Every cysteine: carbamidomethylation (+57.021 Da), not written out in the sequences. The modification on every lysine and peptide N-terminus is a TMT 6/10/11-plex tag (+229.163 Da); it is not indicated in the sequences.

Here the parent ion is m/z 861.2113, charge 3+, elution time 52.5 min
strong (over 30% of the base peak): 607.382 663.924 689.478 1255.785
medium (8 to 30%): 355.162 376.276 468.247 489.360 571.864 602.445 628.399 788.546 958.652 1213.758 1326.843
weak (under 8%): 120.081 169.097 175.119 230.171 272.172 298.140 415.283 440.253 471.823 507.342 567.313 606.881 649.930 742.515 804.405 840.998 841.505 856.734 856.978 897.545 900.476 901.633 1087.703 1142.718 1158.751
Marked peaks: 376.276 [y1 +K], 489.360 [y2 +L], 602.445 [y3 +I], 689.478 [y4 +S], 788.546 [y5 +V], 901.633 [y6 +L], 958.652 [y7 +G], 1087.703 [y8 +E], 1255.785 [y10 +PA], 628.399 [y10^2+], 415.283 [b3^2+ +KIE], 471.823 [b4^2+ +I], 507.342 [b5^2+ +A], 1142.718 [b6 +E], 571.864 [b6^2+], 1213.758 [b7 +A], 607.382 [b7^2+], 1326.843 [b8 +I], 663.924 [b8^2+], 840.998 [b12^2+], 897.545 [b13^2+ +L], 169.097 [internal PA], 298.140 [internal PAE], 355.162 [internal PAEG], 468.247 [internal PAEGL], 567.313 [internal PAEGLV], 230.171 [whole tag], 841.505 [b12^2+ M+1]
First choice: KIEIAEAIPAEGLVSILK [99%]
PTMs: only the fixed ones
Chemical formula: C111[13C]12H212N23[15N]3O32
Calculated monoisotopic mass: 2580.6075 Da
Cleavages seen: 14 of 17
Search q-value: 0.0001
From protein: Consortin, connexin sorting protein (Cnst, A0A8I5ZKG8)
Neutral mass: 2580.612 Da
Order not fixed by the main ion series: K1-E3, P9-A10

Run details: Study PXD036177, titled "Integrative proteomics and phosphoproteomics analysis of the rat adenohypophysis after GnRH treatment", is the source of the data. The sample was prepared from Rattus norvegicus. Conditions of this sample: material: adenohypophysis; multiplexed conditions: negative control and GnRH (gonadorelin) treated. Protease: trypsin. The mass spectrometer used was Q Exactive HF, with HCD as the fragmentation method.